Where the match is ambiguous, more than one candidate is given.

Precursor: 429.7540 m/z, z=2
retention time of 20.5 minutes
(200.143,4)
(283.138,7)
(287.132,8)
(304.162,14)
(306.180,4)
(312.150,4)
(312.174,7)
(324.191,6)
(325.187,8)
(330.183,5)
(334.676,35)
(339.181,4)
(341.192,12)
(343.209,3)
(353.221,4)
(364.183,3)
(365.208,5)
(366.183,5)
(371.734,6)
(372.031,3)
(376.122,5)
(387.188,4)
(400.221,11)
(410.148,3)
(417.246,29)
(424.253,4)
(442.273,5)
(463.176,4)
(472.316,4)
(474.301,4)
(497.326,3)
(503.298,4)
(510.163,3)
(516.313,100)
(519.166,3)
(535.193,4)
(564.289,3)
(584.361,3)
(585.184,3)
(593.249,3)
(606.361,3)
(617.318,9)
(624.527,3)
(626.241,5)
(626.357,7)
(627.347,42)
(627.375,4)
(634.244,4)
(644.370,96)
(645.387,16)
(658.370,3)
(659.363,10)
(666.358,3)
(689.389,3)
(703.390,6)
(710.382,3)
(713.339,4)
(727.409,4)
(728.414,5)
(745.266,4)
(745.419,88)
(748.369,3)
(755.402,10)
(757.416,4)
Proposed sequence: ITQVIER
Match probability: 99%
Also possible: none close
Modified residues: none
Elemental formula: C37H67N11O12
Precursor error: -4.2 ppm
Intensity explained: 60%
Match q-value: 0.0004
Organism: Caulobacter vibrioides
Neutral mass: 857.493 Da
Stretches of unproven order: E6-R7
Fragment annotation:
(200.143,4) (unassigned)
(283.138,7) (unassigned)
(287.132,8) (y2-NH3)
(304.162,14) (y2)
(306.180,4) (unassigned)
(312.150,4) (unassigned)
(312.174,7) (unassigned)
(324.191,6) (unassigned)
(325.187,8) (b3-H2O)
(330.183,5) (unassigned)
(334.676,35) (unassigned)
(339.181,4) (unassigned)
(341.192,12) (unassigned)
(343.209,3) (unassigned)
(353.221,4) (unassigned)
(364.183,3) (unassigned)
(365.208,5) (unassigned)
(366.183,5) (unassigned)
(371.734,6) (unassigned)
(372.031,3) (unassigned)
(376.122,5) (unassigned)
(387.188,4) (unassigned)
(400.221,11) (y3-NH3)
(410.148,3) (unassigned)
(417.246,29) (y3)
(424.253,4) (b4-H2O)
(442.273,5) (b4)
(463.176,4) (unassigned)
(472.316,4) (unassigned)
(474.301,4) (unassigned)
(497.326,3) (unassigned)
(503.298,4) (unassigned)
(510.163,3) (unassigned)
(516.313,100) (y4)
(519.166,3) (unassigned)
(535.193,4) (unassigned)
(564.289,3) (unassigned)
(584.361,3) (unassigned)
(585.184,3) (unassigned)
(593.249,3) (unassigned)
(606.361,3) (unassigned)
(617.318,9) (unassigned)
(624.527,3) (unassigned)
(626.241,5) (unassigned)
(626.357,7) (y5-H2O)
(627.347,42) (y5-NH3)
(627.375,4) (unassigned)
(634.244,4) (unassigned)
(644.370,96) (y5)
(645.387,16) (unassigned)
(658.370,3) (unassigned)
(659.363,10) (unassigned)
(666.358,3) (unassigned)
(689.389,3) (unassigned)
(703.390,6) (unassigned)
(710.382,3) (unassigned)
(713.339,4) (unassigned)
(727.409,4) (y6-H2O)
(728.414,5) (unassigned)
(745.266,4) (unassigned)
(745.419,88) (y6)
(748.369,3) (unassigned)
(755.402,10) (unassigned)
(757.416,4) (unassigned)

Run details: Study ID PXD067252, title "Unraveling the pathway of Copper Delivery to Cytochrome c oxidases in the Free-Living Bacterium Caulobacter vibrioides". Sample source (organism): Caulobacter vibrioides NA1000. Sample conditions: strain: NA1000; material: whole cells. The protease used was trypsin. Data acquired on timsTOF Pro.